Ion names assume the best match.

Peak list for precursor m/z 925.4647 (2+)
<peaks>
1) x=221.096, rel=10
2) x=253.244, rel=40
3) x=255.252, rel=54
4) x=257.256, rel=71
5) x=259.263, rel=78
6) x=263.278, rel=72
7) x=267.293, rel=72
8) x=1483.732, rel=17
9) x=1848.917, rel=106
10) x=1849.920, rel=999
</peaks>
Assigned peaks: precursor at 1849.920
ID: (+304.21)-EATSSNPEAGEGQIR
P(correct): 0.60
Precursor neutral mass: 1848.915 Da

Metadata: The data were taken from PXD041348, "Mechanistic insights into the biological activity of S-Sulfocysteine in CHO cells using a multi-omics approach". The biological material was derived from Cricetulus griseus. Conditions of this sample: run type: fraction series; strain: CHO-K1 GS; material: cells; extract: tryptic peptides, high pH reversed-phase fraction; fraction: fraction 1. Protease for the digest: trypsin. Spectrometer: timsTOF Pro.